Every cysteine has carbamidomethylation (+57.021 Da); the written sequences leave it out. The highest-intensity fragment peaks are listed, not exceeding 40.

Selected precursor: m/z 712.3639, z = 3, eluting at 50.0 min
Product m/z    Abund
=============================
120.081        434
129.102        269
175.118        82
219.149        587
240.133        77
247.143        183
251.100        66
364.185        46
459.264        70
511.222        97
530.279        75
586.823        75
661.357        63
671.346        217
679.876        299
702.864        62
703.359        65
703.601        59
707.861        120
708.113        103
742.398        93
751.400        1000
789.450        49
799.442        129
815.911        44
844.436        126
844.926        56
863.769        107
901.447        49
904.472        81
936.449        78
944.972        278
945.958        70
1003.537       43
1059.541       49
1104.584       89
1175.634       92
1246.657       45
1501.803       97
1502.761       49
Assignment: FVSNGEPGTAATVDKNTSLAR [99%]
Precursor mass error: +2.1 ppm | Share of listed intensity explained: 65% | Bonds covered: 14 of 20 | Species: Marchantia polymorpha | Observed mass: 2134.070 Da | Order not shown by the fragments: F1-V2, G8-T9, N16-A20
Peak annotations:
mz,ion
175.12,y1+
661.36,y6+
789.45,y7+
904.47,y8+
1003.54,y9+
1104.58,y10+
1175.63,y11+
1246.66,y12+
702.86,y14++
1501.80,y15+
751.40,y15++
815.91,y16++
844.44,y17++
901.45,y18++
944.97,y19++
247.14,b2+
530.28,y5-NH3+
742.40,y15-H2O++
936.45,b19-H2O++
219.15,a2+
120.08,imm. F
703.36,y14++ 13C

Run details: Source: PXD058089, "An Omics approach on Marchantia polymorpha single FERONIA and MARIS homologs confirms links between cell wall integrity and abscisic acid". The sample was taken from Marchantia polymorpha. Sample details: run type: fraction series; material: thallus with rhizoids; pooled conditions: Tak-1, Tak-2, Mpfer-1, Mpmri-1; extract: strong cation exchange fractionation; fraction: SCX fraction 8. The protease used was trypsin. Run on Q Exactive Plus, fragmented with HCD.